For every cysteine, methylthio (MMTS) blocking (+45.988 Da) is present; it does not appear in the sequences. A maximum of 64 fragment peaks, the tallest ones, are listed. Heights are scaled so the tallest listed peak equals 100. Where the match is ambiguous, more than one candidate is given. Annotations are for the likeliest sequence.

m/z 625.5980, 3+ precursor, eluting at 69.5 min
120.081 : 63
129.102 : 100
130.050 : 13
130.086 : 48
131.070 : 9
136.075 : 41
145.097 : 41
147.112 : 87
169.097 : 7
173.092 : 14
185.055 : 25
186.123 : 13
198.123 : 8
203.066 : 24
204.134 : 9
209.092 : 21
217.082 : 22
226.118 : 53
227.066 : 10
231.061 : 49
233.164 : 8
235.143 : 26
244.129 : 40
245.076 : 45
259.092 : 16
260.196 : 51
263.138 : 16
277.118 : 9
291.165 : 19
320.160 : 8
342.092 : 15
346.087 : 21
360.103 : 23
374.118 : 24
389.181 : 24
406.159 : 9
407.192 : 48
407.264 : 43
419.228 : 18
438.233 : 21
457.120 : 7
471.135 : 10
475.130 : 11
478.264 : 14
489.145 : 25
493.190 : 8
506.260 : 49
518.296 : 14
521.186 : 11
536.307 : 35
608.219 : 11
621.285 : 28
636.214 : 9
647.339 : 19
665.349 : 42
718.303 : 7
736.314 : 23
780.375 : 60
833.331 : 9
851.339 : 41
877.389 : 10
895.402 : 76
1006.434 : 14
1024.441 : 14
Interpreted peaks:
y1 +K: 147.112
y2 +L: 260.196
y3 +F: 407.264
y3^2: 204.134
y4 +E: 536.307
y5 +E: 665.349
y6 +D: 780.375
y7 +D: 895.402
y8 +E: 1024.441
b2 +DK: 244.129
b3 +Y: 407.192
b4 +V: 506.260
b5 +D: 621.285
b6 +D: 736.314
b7 +D: 851.339
y1-H2O: 129.102
y1-NH3: 130.086
y4-H2O: 518.296
y5-H2O: 647.339
y7-H2O: 877.389
y8-H2O: 1006.434
b2-H2O: 226.118
b3-H2O: 389.181
b6-H2O: 718.303
b7-H2O: 833.331
a4: 478.264
internal-DD-CO: 203.066
internal-DE-CO: 217.082
internal-DE-H2O: 227.066
internal-DD: 231.061
internal-YV-CO: 235.143
internal-DE: 245.076
internal-EE: 259.092
internal-YV: 263.138
internal-EF: 277.118
internal-DDE-H2O: 342.092
internal-DDD: 346.087
internal-DDE: 360.103
internal-DEE: 374.118
internal-EEF: 406.159
internal-DDDE: 475.130
internal-EDDE: 489.145
internal-YVDD: 493.190
internal-DEEF: 521.186
immonium F: 120.081
immonium Y: 136.075
Putative peptide: DKYVDDDEDDEEFLK (99%)
Elemental formula: C80H115N17O35
Precursor mass error: -1.1 ppm
Bond coverage: 13 of 14
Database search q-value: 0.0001
Protein match: RanBP2-type domain-containing protein (AXG93_115s1750, A0A176W657)
Observed mass: 1873.772 Da

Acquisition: Sample from Marchantia polymorpha. The proteins underwent trypsin digestion. Instrument: Orbitrap Exploris 480, HCD.